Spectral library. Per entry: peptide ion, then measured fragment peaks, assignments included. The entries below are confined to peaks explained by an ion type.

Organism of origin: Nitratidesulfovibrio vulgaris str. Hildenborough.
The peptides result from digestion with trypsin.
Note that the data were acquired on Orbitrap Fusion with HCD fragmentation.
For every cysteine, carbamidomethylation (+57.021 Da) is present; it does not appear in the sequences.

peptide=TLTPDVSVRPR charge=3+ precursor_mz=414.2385
	112.087|2% (imm. R-NH3)
	175.119|9% (y1)
	185.093|4% (internal PD-CO)
	187.145|100% (a2)
	213.088|13% (internal PD)
	215.140|15% (b2)
	272.172|3% (y2)
	309.180|5% (y8^3+)
	357.226|49% (y6^2+)
	406.224|7% (y7-NH3^2+)
	454.752|4% (y8-NH3^2+)
	463.266|56% (y8^2+)
	510.318|4% (y4-NH3)
	513.789|19% (y9^2+)
	597.351|14% (y5-NH3)
	614.375|11% (y5)
	696.421|4% (y6-NH3)
	811.446|17% (y7-NH3)
	828.472|4% (y7)
Certainty: near certain, 99%